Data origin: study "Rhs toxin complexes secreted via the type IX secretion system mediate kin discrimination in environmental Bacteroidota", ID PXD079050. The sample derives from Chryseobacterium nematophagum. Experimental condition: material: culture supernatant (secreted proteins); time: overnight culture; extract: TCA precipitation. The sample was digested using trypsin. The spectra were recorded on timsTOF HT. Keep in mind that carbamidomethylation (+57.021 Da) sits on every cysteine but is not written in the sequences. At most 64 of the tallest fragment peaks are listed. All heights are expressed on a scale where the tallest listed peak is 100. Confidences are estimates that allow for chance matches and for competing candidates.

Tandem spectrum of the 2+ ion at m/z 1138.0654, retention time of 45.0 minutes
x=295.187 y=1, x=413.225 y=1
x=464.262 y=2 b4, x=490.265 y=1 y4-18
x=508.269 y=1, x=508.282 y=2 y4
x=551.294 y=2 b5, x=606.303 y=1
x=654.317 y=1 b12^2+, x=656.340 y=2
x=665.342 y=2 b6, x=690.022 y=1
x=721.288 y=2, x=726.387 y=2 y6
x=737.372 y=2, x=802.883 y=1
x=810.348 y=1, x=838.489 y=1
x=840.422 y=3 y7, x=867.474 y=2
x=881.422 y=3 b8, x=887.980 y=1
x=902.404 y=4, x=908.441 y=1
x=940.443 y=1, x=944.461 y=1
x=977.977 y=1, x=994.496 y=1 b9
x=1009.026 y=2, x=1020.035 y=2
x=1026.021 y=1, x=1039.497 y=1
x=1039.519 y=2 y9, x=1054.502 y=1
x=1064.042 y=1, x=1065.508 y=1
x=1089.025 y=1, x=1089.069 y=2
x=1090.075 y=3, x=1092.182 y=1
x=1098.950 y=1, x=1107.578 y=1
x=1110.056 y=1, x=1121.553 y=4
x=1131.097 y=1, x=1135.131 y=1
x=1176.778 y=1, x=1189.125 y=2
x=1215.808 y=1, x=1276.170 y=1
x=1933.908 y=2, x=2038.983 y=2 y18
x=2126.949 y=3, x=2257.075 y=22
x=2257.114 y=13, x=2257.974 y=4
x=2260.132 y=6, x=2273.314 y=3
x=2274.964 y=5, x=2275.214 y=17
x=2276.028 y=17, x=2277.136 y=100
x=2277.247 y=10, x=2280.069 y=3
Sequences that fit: {"VHINSNTDIQNAQNAFDVFK": "strong"}
Modifications: none; Monoisotopic mass: 2274.1029 Da; Error: +5.9 ppm; Bond coverage: 11 of 19; Measured neutral mass: 2274.116 Da; Order taken from the database: V1-H2, I3-N4, T7-D8, Q10-N11, A15-F16, D17-K20